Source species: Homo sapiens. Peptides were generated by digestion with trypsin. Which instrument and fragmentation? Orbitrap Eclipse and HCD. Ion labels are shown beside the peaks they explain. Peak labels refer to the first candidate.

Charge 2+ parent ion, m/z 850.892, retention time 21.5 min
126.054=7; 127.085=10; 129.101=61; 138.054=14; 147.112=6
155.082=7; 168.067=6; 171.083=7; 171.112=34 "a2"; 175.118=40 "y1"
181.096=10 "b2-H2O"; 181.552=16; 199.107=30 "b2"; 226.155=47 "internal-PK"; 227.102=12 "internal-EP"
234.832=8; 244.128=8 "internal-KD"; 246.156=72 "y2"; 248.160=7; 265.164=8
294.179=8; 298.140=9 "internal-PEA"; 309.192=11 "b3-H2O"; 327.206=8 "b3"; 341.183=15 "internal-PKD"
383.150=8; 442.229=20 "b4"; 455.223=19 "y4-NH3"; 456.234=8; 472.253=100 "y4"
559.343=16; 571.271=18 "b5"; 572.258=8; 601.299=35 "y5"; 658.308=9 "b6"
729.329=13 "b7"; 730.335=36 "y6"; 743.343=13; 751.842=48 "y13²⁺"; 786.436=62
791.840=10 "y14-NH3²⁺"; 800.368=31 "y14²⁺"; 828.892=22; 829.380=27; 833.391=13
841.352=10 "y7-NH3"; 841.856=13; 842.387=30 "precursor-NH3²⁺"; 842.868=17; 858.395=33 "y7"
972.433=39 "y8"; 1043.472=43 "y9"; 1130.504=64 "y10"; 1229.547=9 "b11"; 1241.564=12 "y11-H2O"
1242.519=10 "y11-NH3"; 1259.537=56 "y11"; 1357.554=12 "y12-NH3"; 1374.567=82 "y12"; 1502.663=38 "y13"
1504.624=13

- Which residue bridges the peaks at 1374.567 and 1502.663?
  Here the gap is 128.096, a match for lysine (K) with its residue mass of 128.095.

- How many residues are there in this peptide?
  Number of residues: 15.

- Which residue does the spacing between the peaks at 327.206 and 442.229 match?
  The separation is 115.023, consistent with aspartate (D) at residue mass 115.027.

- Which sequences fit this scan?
  1) TPKDESANQEEPEAR [very strong]

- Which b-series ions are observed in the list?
  b2, b3, b4, b5, b6, b7 and b11.